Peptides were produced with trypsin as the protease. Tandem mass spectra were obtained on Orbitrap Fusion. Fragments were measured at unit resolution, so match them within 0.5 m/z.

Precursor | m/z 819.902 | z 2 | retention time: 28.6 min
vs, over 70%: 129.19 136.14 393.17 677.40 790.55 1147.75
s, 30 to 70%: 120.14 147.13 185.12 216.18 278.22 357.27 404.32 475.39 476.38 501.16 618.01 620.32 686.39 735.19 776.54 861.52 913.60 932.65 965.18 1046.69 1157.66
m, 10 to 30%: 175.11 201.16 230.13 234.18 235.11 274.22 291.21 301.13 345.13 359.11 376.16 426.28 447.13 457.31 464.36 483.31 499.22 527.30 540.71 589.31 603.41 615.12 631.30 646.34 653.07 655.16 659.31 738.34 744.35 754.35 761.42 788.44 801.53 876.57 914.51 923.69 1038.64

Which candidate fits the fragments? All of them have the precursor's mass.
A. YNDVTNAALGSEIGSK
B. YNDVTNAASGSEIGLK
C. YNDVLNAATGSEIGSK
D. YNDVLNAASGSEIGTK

A: YNDVTNAALGSEIGSK. How many b and y ions match? 14 for A, 10 for B, 12 for C and 7 for D.

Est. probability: 99%
Fragment assignments: 129.19 is y1-18, 147.13 is y1, 234.18 is y2, 274.22 is y3-17, 278.22 is b2, 291.21 is y3, 376.16 is b3-17, 393.17 is b3, 404.32 is y4, 464.36 is a4, 603.41 is y6-17, 620.32 is y6, 659.31 is y7-18, 677.40 is y7, 738.34 is y15^2+, 761.42 is b7-17, 790.55 is y8, 861.52 is y9, 932.65 is y10, 1046.69 is y11, 1147.75 is y12